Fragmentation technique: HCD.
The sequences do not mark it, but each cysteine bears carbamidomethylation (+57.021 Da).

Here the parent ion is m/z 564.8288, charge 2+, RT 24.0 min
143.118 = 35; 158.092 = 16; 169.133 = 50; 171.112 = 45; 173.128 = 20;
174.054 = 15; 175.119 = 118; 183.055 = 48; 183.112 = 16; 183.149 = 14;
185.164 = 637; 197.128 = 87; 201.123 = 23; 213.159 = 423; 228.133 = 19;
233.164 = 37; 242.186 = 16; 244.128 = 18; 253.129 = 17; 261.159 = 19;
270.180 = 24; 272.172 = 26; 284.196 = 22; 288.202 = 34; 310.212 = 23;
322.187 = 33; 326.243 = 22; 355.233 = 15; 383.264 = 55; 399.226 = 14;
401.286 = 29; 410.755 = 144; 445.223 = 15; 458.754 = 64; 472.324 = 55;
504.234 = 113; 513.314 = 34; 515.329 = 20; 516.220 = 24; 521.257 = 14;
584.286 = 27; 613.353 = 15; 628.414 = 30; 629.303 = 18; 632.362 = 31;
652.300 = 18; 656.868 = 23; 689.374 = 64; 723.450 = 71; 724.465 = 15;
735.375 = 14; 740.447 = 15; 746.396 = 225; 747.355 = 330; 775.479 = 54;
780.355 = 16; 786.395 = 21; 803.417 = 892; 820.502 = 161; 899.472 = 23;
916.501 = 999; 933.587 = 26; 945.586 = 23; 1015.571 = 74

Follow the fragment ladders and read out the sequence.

The precursor is at m/z 564.8288, its charge is 2+, and its neutral mass is 1127.643 Da.

y ions in order from the C-terminus, measured from water plus a proton (19.018):
y1 175.119: +156.101 = R
y2 288.202: +113.083 = L/I
y3 401.286: +113.084 = L/I
y4 472.324: +71.038 = A
y6 689.374: +217.050 = possibly C(+57.02) + G
y7 746.396: +57.022 = G
y8 803.417: +57.021 = G
y9 916.501: +113.084 = L/I
y10 1015.571: +99.070 = V
From the last y ion to the whole peptide (MH+): 113.08 = L/I

Start at 1.007 (a proton) and follow the b series from the N-terminus:
b2 213.159: +212.152 = possibly L/I + V
b3 326.243: +113.084 = L/I
b4 383.264: +57.021 = G

Result: LVLGG(217.050 Da)ALLR, incomplete where a mass is shown. L is written for L/I.

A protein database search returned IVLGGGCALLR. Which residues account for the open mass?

217.050: GC[Carbamidomethyl], 217.052 by calculation
The peptide's calculated mass is 1127.648 Da.

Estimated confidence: high, 99%
Annotated peaks:
y9: 916.501
y8: 803.417
a2: 185.164
b2: 213.159
y7: 746.396
y1: 175.119
y10: 1015.571
y6: 689.374
y9^2: 458.754
y4: 472.324
b4: 383.264
LG internal: 171.112
LG-CO internal: 143.118
y2: 288.202
y3: 401.286
VLG internal: 270.180
y9-NH3: 899.472
b3: 326.243
y8-NH3: 786.395
LGG internal: 228.133
y1-NH3: 158.092